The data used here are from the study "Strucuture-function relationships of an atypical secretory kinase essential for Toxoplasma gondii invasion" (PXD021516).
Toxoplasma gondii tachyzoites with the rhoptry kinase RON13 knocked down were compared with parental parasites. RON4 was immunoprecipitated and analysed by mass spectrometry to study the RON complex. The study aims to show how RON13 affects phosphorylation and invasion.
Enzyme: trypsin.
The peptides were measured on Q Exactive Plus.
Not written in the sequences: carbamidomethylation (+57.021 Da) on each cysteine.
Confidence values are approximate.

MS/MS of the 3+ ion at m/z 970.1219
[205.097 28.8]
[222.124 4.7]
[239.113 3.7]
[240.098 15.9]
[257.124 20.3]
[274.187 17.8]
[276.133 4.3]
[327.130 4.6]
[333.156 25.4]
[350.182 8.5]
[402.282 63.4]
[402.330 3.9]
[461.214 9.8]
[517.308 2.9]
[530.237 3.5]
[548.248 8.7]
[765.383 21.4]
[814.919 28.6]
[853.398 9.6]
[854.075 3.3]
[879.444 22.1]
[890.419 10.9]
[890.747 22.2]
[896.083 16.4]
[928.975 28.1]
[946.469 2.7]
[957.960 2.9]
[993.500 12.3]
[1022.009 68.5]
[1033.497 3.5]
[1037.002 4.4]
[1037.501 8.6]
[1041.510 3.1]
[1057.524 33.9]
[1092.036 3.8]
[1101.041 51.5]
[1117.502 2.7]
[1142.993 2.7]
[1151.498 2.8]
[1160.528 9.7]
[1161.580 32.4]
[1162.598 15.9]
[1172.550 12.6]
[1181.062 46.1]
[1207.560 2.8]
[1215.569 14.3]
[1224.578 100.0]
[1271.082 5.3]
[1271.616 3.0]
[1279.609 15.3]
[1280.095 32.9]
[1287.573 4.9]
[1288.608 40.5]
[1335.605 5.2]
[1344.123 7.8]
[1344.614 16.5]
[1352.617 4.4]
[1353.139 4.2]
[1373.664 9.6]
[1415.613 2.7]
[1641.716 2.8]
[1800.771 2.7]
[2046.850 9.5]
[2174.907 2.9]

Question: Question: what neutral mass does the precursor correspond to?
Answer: 2907.344 Da. Working: subtract the proton mass 1.00728 from the m/z, then multiply by 3.

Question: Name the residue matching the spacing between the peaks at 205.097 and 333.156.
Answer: A gap of 128.059 fits glutamine (Q), residue mass 128.059.

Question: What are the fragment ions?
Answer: 402.282 [y3], 517.308 [y4], 1161.580 [y11], 1373.664 [y13], 765.383 [y14^2], 814.919 [y15^2], 879.444 [y16^2], 928.975 [y17^2], 993.500 [y18^2], 1022.009 [y19^2], 1057.524 [y20^2], 1101.041 [y21^2], 1181.062 [y22^2], 1224.578 [y23^2], 1288.608 [y24^2], 1352.617 [y25^2], 205.097 [b2], 333.156 [b3], 461.214 [b4], 548.248 [b5], 1092.036 [y21-H2O^2], 1172.550 [y22-NH3^2], 1215.569 [y23-H2O^2], 1279.609 [y24-H2O^2], 1280.095 [y24-NH3^2], 1344.123 [y25-NH3^2], 530.237 [b5-H2O], 257.124 [internal QQ], 276.133 [internal FQ], 1344.614 [y25-NH3^2 isotope]

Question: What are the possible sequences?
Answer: GFQQSCSAGEVEVRPDGSASVNEDVRK
How sure: high
Lower-ranked matches: none found

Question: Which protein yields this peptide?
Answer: Nucleoside-triphosphatase 1 (NTP3, Q27893), residues 360 to 386 (shared; other genes: 3).

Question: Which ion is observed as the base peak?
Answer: The ion y23^2 accounts for m/z 1224.578: the last 23 residues (SCSAGEVEVRPDGSASVNEDVRK), charge 2+.